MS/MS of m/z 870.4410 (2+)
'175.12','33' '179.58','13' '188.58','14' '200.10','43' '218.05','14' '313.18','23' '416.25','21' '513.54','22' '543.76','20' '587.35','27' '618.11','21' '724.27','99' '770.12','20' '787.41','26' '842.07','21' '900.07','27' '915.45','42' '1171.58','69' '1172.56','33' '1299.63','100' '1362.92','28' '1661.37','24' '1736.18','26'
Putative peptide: AQLQQQQQNQEQIR - 0.99
Explained intensity: 44%
Cleavages seen: 7 of 13
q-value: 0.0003
Protein: cAMP-dependent protein kinase (MEDL_6156, A0A8S3Q8I4)
Location: 16-29
Protein's organism: Mytilus edulis
Precursor neutral mass: 1738.867 Da
Peak annotations:
  1299.63 y10
  1171.58 y9
  200.10 b2
  915.45 y7
  175.12 y1
  787.41 y6
  313.18 b3

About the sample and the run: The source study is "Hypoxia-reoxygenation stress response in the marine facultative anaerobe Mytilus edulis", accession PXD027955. The sample originates from Mytilus edulis. Conditions of this sample: material: digestive gland mitochondria; extract: phosphoprotein enrichment; treatment: hypoxia-reoxygenation (10 min anoxia, 15 min reoxygenation). Enzyme used for proteolysis: trypsin. Which instrument? Q Exactive.